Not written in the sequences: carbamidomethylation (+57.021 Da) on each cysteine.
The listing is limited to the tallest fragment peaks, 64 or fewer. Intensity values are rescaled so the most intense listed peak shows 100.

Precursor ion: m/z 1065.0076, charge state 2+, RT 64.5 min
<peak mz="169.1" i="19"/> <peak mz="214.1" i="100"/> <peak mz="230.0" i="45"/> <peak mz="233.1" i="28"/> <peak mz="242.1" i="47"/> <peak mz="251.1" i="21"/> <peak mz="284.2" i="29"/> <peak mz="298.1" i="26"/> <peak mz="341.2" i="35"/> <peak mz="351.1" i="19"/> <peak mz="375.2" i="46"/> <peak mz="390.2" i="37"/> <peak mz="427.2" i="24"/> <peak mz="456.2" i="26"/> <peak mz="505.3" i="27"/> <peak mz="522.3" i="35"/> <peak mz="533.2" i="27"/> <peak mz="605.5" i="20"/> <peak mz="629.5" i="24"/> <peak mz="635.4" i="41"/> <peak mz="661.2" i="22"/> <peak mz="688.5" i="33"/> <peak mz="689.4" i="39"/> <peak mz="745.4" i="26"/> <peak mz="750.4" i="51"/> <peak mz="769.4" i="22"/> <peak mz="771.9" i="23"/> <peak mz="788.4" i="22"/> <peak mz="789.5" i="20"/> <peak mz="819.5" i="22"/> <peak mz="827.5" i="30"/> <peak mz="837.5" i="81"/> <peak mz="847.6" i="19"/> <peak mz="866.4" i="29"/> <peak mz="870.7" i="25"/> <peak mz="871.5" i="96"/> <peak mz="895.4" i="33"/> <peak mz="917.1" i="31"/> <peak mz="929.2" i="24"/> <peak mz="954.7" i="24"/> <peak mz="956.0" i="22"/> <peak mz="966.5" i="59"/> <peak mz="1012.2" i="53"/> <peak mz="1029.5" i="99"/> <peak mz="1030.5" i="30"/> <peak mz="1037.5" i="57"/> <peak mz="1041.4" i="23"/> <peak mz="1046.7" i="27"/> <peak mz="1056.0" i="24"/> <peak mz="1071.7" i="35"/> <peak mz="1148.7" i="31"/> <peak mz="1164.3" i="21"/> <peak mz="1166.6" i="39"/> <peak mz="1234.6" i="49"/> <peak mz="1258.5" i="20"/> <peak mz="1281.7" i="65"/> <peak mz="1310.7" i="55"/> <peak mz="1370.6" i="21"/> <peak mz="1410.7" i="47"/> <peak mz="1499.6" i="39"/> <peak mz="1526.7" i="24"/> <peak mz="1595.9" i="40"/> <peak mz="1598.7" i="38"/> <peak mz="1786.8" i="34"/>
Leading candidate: TQLPYEYYSLPFCQPSK(+8)
Est. probability: 60%
Labelled peaks: b2 (230.0), y2 (242.1), y7 (871.5), b7 (895.4), b8-NH3 (1041.4), parent-H2O(2+) (1056.0), y9 (1071.7), y10 (1234.6), b10 (1258.5), y12 (1526.7), y14 (1786.8)

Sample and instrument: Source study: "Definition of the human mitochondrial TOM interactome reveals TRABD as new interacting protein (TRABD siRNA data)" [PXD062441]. The biological source of the sample is Homo sapiens. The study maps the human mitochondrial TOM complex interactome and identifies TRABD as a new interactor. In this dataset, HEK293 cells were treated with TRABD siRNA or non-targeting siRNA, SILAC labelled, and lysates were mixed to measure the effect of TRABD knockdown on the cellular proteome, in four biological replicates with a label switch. The sample: strain: HEK293 Flp-In T-REx; material: whole cell lysate; medium: SILAC DMEM high glucose with 10% dialyzed FBS; time: 72 h after siRNA transfection; silac mix: TRABD siRNA versus non-targeting siRNA. The proteins underwent trypsin digestion. The instrument in this experiment was Orbitrap Ascend; ions were fragmented by HCD. Expect fragment mass errors of up to 0.5 m/z.